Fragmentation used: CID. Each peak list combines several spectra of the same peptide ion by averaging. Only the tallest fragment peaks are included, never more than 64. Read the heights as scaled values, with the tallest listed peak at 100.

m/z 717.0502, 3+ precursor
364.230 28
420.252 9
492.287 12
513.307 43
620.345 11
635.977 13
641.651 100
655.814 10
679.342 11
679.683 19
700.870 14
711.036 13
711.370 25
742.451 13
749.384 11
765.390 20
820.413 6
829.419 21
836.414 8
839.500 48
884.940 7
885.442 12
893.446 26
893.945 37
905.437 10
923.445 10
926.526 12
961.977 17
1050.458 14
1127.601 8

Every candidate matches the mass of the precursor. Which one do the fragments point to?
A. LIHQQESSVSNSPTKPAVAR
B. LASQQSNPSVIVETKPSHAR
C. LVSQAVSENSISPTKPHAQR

LIHQQESSVSNSPTKPAVAR, labeled A.

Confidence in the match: high, 99%
Labelled peaks: 641.651: y_18 3+, 839.500: y_8, 513.307: y_5, 893.945: b_17-H2O 2+, 364.230: b_3, 893.446: y_17 2+, 711.370: parent-NH3 3+, 829.419: y_16 2+, 765.390: y_15 2+, 679.683: y_19 3+ isotope, 961.977: y_18 2+, 700.870: y_14 2+, 742.451: y_7, 711.036: parent-H2O 3+, 885.442: y_17-NH3 2+ isotope, 492.287: b_4, 926.526: y_9, 620.345: b_5, 749.384: b_6, 679.342: y_19 3+, 905.437: b_8-H2O, 923.445: b_8, 655.814: b_12 2+, 420.252: y_8 2+, 1127.601: y_11, 836.414: b_7, 884.940: y_17-NH3 2+, 820.413: y_16-H2O 2+